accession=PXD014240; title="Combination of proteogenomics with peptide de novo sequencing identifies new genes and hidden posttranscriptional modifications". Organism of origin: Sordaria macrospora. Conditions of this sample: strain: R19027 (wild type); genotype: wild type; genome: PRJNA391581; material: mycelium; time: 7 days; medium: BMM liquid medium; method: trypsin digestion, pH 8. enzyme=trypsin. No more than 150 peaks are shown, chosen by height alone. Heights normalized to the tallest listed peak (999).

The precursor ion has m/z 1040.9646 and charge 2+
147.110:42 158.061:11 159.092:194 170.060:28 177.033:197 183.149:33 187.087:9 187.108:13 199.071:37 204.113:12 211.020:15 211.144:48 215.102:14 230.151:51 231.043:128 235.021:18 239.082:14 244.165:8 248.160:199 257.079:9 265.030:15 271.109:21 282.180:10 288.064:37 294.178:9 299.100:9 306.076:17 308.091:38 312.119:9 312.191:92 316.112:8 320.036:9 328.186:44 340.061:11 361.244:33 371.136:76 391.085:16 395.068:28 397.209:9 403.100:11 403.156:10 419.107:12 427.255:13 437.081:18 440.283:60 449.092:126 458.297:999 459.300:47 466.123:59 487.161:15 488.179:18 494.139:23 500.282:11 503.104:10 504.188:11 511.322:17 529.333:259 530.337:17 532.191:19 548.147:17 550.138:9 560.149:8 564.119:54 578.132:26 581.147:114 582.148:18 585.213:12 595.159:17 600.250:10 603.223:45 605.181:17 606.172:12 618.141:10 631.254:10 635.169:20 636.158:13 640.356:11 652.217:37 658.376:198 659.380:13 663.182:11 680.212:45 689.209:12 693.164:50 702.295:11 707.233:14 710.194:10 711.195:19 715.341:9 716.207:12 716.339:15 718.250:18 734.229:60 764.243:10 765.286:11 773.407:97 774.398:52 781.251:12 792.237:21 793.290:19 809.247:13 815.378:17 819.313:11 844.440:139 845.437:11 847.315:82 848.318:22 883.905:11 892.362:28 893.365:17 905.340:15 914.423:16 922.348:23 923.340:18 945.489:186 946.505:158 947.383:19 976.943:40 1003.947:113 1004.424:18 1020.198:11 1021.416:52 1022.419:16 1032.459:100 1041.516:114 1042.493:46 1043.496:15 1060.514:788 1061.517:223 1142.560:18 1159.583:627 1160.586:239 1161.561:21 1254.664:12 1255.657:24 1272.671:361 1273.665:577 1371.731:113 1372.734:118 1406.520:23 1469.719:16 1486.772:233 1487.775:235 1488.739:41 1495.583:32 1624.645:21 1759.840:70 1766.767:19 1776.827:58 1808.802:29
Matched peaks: 147.110: y1 +K, 248.160: y2 +T, 361.244: y3 +L, 458.297: y4 +P, 529.333: y5 +A, 658.376: y6 +E, 773.407: y7 +D, 844.440: y8 +A, 945.489: y9 +T, 1060.514: y10 +D, 1159.583: y11 +V, 1272.671: y12 +L, 1371.731: y13 +V, 1486.772: y14 +D, 595.159: b2 +WC[+305.0682], 710.194: b3 +D, 809.247: b4 +V, 922.348: b5 +L, 1021.416: b6 +V, 230.151: y2-H2O, 440.283: y4-H2O, 511.322: y5-H2O, 1142.560: y11-NH3, 1254.664: y12-H2O, 1469.719: y14-NH3, 1032.459: prec-NH3++, 183.149: internal-PL-CO, 187.108: internal-DV-CO, 211.144: internal-PL, 215.102: internal-DV, 282.180: internal-APL, 294.178: internal-PLT-H2O, 312.191: internal-PLT, 316.112: internal-ADE, 328.186: internal-DVL, 427.255: internal-DVLV, 159.092: imm W, 459.300: y4 13C, 530.337: y5 13C, 659.380: y6 13C, 845.437: y8 13C, 1022.419: b6 13C, 1061.517: y10 13C, 1160.586: y11 13C, 1372.734: y13 13C, 1487.775: y14 13C
Interpretation: WC[+305.0682]DVLVDTADEAPLTK
Match probability: 0.90
PTMs: glutathionylation on C2 | Elemental formula: C88H137N21O33S2 | Error: +0.8 ppm | Intensity explained: 62% | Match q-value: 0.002 | Taxon: Sordaria macrospora | Observed mass: 2079.915 Da